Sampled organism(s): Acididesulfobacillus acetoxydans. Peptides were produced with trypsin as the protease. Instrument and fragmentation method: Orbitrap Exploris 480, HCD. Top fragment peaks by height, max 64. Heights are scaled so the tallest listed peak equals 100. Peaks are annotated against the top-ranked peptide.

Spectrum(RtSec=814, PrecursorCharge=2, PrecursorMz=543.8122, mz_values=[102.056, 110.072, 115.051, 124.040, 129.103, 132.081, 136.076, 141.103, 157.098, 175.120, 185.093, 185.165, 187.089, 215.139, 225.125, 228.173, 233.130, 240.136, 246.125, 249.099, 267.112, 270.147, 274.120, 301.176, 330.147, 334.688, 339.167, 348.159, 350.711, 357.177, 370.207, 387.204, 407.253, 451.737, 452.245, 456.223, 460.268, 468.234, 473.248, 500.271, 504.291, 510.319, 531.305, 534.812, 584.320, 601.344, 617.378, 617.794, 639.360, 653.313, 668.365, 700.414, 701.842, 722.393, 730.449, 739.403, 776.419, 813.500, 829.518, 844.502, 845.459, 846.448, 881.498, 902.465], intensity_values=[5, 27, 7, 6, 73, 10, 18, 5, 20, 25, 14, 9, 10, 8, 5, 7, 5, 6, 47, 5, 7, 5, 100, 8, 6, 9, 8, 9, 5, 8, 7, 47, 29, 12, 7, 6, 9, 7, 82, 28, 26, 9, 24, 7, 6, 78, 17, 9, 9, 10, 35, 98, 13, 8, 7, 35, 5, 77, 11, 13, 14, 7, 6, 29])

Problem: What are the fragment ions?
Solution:
mz,ion
175.12,y1
473.25,y4
601.34,y5
301.18,y5 2+
700.41,y6
350.71,y6 2+
813.50,y7
407.25,y7 2+
274.12,b2
387.20,b3
456.22,y4-NH3
584.32,y5-NH3
246.13,a2
228.17,int. VK

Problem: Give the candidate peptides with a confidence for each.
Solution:
1. SWLVKPNSR, probability 99%
Probable co-eluting peptide: SPYAHAWVR, charge 2, m/z 543.78; its peaks: b2 185.09, b3 348.16, y3 460.27, y4 531.31, y5 668.37, y6 739.40, y7 902.47